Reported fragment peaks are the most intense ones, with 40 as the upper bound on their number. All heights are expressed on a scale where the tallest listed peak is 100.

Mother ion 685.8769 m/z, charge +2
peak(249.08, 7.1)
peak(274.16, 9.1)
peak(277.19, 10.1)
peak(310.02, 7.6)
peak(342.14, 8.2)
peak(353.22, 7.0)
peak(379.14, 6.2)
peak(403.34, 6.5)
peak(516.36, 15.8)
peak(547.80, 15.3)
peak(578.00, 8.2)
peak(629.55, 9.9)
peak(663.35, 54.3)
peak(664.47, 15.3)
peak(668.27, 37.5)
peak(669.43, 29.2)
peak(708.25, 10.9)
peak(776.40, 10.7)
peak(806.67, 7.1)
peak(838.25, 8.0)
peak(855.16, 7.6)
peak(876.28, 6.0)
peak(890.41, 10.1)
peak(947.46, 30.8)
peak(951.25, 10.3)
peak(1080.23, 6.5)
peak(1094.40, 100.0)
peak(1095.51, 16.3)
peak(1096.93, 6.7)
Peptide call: IYFGNLFLEVR (99%)
Mods: none; Calculated mass: 1369.7394 Da; Measured neutral mass: 1369.739 Da; Residues whose order the peaks leave open: V10-R11
Peak assignments: y2 274.16; y3 403.34; y4 516.36; y5 663.35; y6 776.40; y7 890.41; y8 947.46; y9 1094.40; y9^2 547.80; y10^2 629.55; b2 277.19; b6 708.25; a2 249.08; y5 isotope 664.47; y9 isotope 1095.51

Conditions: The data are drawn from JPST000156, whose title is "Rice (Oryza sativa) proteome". Species: Oryza sativa. Sample conditions: material: undifferentiated cultured cells; extract: tryptic digest. enzyme=trypsin. The experiment used LTQ Orbitrap as its mass spectrometer. Expect fragment mass errors of up to 0.5 m/z.